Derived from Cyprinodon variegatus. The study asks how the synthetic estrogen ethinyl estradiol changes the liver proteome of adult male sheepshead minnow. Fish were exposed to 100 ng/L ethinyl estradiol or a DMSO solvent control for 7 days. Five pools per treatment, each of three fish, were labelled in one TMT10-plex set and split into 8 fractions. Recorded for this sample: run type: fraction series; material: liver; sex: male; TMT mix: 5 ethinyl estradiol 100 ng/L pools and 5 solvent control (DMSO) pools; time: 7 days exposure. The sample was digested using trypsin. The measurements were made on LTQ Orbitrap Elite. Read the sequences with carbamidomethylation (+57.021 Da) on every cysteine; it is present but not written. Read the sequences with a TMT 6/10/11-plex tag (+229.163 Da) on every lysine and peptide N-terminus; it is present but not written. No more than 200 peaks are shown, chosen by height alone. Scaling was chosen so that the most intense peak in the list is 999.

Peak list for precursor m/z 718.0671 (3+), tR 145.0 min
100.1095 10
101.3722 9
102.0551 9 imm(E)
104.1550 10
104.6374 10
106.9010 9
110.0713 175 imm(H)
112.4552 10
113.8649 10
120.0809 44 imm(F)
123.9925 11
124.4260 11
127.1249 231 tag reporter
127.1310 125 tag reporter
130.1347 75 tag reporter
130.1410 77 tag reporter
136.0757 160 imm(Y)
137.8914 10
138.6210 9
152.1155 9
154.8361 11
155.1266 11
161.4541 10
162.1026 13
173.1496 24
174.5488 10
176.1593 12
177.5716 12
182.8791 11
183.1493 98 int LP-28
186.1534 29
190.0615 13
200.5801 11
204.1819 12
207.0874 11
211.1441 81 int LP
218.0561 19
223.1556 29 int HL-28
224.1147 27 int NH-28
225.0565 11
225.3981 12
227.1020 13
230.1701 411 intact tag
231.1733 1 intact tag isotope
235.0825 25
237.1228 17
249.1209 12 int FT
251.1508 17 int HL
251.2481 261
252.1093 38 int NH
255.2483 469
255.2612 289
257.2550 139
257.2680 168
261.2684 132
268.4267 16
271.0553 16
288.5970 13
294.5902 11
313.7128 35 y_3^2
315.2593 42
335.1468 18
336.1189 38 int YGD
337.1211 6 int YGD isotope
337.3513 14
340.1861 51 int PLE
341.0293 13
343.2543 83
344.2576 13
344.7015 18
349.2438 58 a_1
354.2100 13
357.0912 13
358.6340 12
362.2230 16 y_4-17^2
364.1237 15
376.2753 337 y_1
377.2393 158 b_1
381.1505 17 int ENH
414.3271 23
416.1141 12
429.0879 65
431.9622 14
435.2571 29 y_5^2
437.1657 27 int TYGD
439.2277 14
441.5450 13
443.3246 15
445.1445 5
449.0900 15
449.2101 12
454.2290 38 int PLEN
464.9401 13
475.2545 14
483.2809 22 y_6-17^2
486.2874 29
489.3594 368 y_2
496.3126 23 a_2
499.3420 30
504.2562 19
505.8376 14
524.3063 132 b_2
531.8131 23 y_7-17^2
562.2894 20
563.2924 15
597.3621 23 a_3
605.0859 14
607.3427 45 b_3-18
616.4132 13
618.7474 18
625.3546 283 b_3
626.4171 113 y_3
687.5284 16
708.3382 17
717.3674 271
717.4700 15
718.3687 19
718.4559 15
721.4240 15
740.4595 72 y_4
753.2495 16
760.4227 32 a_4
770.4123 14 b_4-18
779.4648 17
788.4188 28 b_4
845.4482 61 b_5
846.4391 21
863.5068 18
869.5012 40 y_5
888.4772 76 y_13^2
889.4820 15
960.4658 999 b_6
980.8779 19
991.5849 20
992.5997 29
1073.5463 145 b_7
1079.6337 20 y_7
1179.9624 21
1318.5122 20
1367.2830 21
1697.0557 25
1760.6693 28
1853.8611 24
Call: FFTYGDLPLENHLK - almost certain
Explained intensity: 61%
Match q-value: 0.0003
From protein: Presequence protease, mitochondrial (A0A3Q2GDE1)
Neutral mass: 2151.179 Da